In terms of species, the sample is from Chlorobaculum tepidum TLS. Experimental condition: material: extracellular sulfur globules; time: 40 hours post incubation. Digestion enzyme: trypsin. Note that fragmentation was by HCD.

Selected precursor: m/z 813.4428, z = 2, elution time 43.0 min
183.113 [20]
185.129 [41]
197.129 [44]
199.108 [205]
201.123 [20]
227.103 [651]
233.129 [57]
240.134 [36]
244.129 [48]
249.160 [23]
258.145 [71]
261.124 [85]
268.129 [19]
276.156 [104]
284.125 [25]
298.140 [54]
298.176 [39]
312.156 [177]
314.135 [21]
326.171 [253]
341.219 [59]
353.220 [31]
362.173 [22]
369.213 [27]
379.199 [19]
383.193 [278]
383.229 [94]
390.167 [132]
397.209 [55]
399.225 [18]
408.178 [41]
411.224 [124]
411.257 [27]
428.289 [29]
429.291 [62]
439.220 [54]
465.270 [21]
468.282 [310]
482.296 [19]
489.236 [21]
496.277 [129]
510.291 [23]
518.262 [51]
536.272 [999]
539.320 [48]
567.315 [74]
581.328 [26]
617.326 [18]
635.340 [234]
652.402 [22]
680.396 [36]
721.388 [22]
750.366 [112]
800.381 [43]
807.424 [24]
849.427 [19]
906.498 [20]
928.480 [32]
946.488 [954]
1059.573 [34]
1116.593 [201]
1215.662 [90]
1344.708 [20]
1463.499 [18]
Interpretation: IAPEVGIPVDVPYEK
Certainty: 99%
PTMs: none; Calculated monoisotopic mass: 1624.8712 Da; Bond coverage: 11 of 14; Source protein: UvrABC system protein A (uvrA2, Q8KF05); Residues: 329-343; Species: Chlorobaculum tepidum; Measured neutral mass: 1624.871 Da
Interpreted peaks:
185.129 → b(2)
197.129 → int(PV)
199.108 → int(PE-CO)
227.103 → int(PE)
233.129 → int(PY-CO)
258.145 → y(2)-H2O
261.124 → int(PY)
276.156 → y(2)
298.140 → int(APE)
312.156 → int(PVD)
326.171 → int(PEV)
383.193 → int(PEVG)
383.229 → a(4)
390.167 → int(PYE)
397.209 → int(APEV)
399.225 → int(EVGI)
411.224 → b(4)
439.220 → y(3)
482.296 → a(5)
489.236 → int(VPYE)
496.277 → int(PEVGI)
510.291 → b(5)
518.262 → y(4)-H2O
536.272 → y(4)
539.320 → a(6)
567.315 → b(6)
617.326 → y(5)-H2O
635.340 → y(5)
652.402 → a(7)
680.396 → b(7)
721.388 → y(13)²⁺
750.366 → y(6)
928.480 → y(8)-H2O
946.488 → y(8)
1059.573 → y(9)
1116.593 → y(10)
1215.662 → y(11)
1344.708 → y(12)